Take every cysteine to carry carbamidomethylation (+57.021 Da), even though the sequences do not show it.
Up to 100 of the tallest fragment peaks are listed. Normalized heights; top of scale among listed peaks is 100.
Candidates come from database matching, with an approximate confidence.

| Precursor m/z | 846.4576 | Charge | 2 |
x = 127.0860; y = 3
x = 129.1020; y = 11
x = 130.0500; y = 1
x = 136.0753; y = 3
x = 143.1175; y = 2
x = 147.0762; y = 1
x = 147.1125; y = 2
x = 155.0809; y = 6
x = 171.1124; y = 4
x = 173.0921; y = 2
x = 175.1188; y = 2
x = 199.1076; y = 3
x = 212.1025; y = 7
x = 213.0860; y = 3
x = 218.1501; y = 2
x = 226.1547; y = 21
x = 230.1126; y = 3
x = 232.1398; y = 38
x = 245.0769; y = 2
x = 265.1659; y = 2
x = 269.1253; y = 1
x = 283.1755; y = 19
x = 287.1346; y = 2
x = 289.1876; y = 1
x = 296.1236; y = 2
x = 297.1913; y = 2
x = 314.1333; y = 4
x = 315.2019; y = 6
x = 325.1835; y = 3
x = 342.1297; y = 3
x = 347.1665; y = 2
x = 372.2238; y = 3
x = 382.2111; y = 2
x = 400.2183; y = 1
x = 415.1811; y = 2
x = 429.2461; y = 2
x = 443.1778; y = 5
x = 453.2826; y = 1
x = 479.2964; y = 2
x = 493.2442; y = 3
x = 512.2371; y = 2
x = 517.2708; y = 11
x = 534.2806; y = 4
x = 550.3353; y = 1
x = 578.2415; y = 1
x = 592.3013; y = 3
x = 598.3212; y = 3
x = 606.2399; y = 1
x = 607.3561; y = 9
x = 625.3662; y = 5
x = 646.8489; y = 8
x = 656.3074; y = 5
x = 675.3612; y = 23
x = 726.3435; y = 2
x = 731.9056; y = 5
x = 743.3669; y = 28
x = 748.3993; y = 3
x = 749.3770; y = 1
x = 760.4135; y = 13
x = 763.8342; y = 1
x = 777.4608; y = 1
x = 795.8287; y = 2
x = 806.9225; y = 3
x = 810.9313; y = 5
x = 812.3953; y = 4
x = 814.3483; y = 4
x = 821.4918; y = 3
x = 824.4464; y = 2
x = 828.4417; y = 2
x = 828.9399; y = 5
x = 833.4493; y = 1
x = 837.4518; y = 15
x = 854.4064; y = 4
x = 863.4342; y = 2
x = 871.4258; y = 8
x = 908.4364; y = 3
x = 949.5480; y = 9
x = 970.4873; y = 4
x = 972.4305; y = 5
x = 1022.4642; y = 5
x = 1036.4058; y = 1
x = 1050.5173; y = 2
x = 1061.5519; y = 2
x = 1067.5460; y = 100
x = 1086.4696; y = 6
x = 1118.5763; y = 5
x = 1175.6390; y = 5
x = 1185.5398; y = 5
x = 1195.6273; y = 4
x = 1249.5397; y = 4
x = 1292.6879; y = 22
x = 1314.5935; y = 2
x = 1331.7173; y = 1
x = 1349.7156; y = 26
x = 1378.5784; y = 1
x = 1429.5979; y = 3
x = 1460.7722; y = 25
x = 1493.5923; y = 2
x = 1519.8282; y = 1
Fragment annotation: 175.12 (y_1+); 232.14 (y_2+); 347.17 (y_3+); 517.27 (y_5+); 743.37 (y_7+); 871.43 (y_8+); 970.49 (y_9+); 1067.55 (y_10+); 534.28 (y_10++); 1195.63 (y_11+); 598.32 (y_11++); 1292.69 (y_12+); 646.85 (y_12++); 1349.72 (y_13+); 675.36 (y_13++); 731.91 (y_14++); 1519.83 (y_15+); 760.41 (y_15++); 810.93 (y_16++); 173.09 (b_2+); 230.11 (b_3+); 400.22 (b_5+); 625.37 (b_7+); 821.49 (b_9+); 949.55 (b_10+); 1175.64 (b_12+); 1460.77 (b_15+); 726.34 (y_7-NH3+); 854.41 (y_8-NH3+); 1050.52 (y_10-NH3+); 1331.72 (y_13-H2O+); 155.08 (b_2-H2O+); 212.10 (b_3-H2O+); 325.18 (b_4-H2O+); 382.21 (b_5-H2O+); 607.36 (b_7-H2O+); 372.22 (a_5+); 837.45 (precursor-H2O++); 143.12 (internal GI-CO); 171.11 (internal GI); 226.15 (internal PK); 283.18 (internal GPK); 415.18 (internal EGLN(deam)); 453.28 (internal KPVQ); 512.24 (internal PEGLN(deam)); 550.34 (internal PKPVQ)
First choice: ATGIGPKPVQPEGLN(deam)GR
Reliability: confident
Not ruled out: none found
Calculated mass: 1690.9002 Da
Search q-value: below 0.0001
Residues the ladder does not order: P11-E12, G13-L14

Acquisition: The sample originates from Sordaria macrospora. Sample conditions: strain: R19027 (wild type); genotype: wild type; genome: PRJNA391581; material: mycelium; time: 7 days; medium: BMM liquid medium; method: trypsin digestion, pH 8. Proteolysis: trypsin.